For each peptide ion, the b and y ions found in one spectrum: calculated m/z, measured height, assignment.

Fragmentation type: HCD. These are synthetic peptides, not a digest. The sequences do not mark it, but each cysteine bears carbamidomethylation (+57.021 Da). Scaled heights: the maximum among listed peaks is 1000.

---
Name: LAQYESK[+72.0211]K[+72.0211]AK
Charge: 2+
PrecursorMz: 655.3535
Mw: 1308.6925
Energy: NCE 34
mass_to_charge: [997.520, 834.457, 705.414, 418.266, 185.128, 313.187, 1125.579, 1196.616, 618.382, 218.150, 147.113, 353.211, 499.264, 476.250, 605.293, 563.293, 598.812]
int: [1000, 594, 562, 312, 256, 253, 182, 172, 170, 140, 120, 30, 24, 24, 17, 13, 8]
ion: ["y7", "y6", "y5", "y3", "b2", "b3", "y8", "y9", "y4", "y2", "y1", "y5++", "y7++", "b4", "b5", "y8++", "y9++"]

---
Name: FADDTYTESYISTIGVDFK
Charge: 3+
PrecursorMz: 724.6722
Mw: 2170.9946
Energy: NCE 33
mass_to_charge: [866.462, 565.298, 294.181, 409.208, 678.382, 779.430, 979.546, 147.113, 219.113, 449.167, 1142.609, 713.278, 508.277, 550.214, 1030.400, 814.325, 943.368, 334.140]
int: [1000, 781, 539, 343, 335, 303, 293, 256, 186, 137, 121, 113, 106, 99, 85, 66, 65, 63]
ion: ["y8", "y5", "y2", "y3", "y6", "y7", "y9", "y1", "b2", "b4", "y10", "b6", "y4", "b5", "b9", "b7", "b8", "b3"]

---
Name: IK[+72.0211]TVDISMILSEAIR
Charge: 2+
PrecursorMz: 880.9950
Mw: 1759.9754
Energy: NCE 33
mass_to_charge: [1447.782, 1019.555, 1247.666, 314.207, 1132.639, 1346.735, 175.119, 415.255, 932.523, 801.483, 575.315, 688.399, 359.240, 288.203, 629.350, 488.283, 401.245, 514.324]
int: [1000, 711, 636, 488, 379, 372, 318, 219, 213, 164, 141, 140, 87, 83, 71, 65, 52, 28]
ion: ["y13", "y9", "y11", "b2", "y10", "y12", "y1", "b3", "y8", "y7", "y5", "y6", "y3", "y2", "b5", "y4", "y7++", "b4"]

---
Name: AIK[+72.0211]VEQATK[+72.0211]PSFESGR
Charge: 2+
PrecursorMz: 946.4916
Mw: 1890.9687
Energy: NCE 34
mass_to_charge: [779.368, 385.245, 1408.670, 1080.532, 1151.569, 1507.739, 1279.628, 979.484, 319.172, 175.119, 484.313, 448.215, 595.283, 185.128, 232.140, 682.315, 812.451, 741.414, 613.356, 1707.855, 913.499]
int: [1000, 622, 509, 385, 372, 335, 256, 174, 139, 99, 89, 64, 56, 54, 44, 43, 36, 33, 32, 26, 14]
ion: ["y7", "b3", "y12", "y9", "y10", "y13", "y11", "y8", "y3", "y1", "b4", "y4", "y5", "b2", "y2", "y6", "b7", "b6", "b5", "y14", "b8"]

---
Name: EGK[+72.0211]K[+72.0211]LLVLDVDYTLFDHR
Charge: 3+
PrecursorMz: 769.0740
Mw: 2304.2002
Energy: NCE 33
mass_to_charge: [312.178, 175.119, 951.468, 1066.495, 1393.675, 1280.591, 574.273, 687.357, 788.405, 1165.564, 813.472, 912.540, 387.187, 697.341]
int: [1000, 655, 374, 326, 320, 309, 229, 192, 178, 154, 145, 132, 129, 105]
ion: ["y2", "y1", "y7", "y8", "y11", "y10", "y4", "y5", "y6", "y9", "b6", "b7", "b3", "y11++"]

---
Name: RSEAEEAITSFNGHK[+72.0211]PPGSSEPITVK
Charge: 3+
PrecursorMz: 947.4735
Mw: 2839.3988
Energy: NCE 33
mass_to_charge: [1111.599, 147.113, 865.411, 556.303, 557.366, 1014.547, 1392.639, 1529.698, 765.353, 347.229, 886.427, 773.342, 507.777, 460.313, 1729.814, 246.181, 1335.618, 987.474, 696.823, 1142.527, 702.305, 917.494]
int: [1000, 265, 235, 216, 208, 186, 171, 164, 163, 161, 154, 134, 120, 116, 115, 115, 105, 88, 82, 80, 73, 63]
ion: ["y11", "y1", "b15++", "y11++", "y5", "y10", "b13", "b14", "b14++", "y3", "b8", "b7", "y10++", "y4", "b15", "y2", "b12", "b9", "b13++", "b21++", "b6", "y9"]

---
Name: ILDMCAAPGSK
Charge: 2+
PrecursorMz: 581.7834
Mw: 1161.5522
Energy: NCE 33
mass_to_charge: [388.219, 936.391, 690.324, 342.202, 1049.475, 821.364, 530.293, 227.175, 459.256, 234.145, 147.113, 291.166, 345.666, 411.186]
int: [1000, 607, 218, 217, 177, 166, 163, 158, 157, 110, 100, 41, 19, 17]
ion: ["y4", "y9", "y7", "b3", "y10", "y8", "y6", "b2", "y5", "y2", "y1", "y3", "y7++", "y8++"]

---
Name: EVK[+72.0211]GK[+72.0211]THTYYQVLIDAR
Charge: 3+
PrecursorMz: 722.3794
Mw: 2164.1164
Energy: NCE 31
mass_to_charge: [229.118, 175.119, 246.156, 361.183, 587.351, 686.420, 868.952, 474.267, 814.478, 969.010, 977.541, 960.491, 1241.652, 840.441, 570.806, 740.383, 429.234, 676.330, 181.095, 1351.653, 1188.589, 1479.711, 1479.759, 689.859, 1140.605, 1018.544, 1025.526, 513.267, 489.274]
int: [1000, 778, 576, 302, 269, 251, 218, 169, 156, 138, 108, 107, 84, 67, 62, 57, 48, 43, 42, 36, 34, 33, 33, 23, 19, 15, 9, 9, 3]
ion: ["b2", "y1", "y2", "y3", "y5", "y6", "y14++", "y4", "y7", "y15++", "y8", "b15++", "y10", "y13++", "y9++", "y12++", "b3", "b10++", "y3++", "b10", "b9", "b11", "y12", "y11++", "y9", "y16++", "b8", "b8++", "y8++"]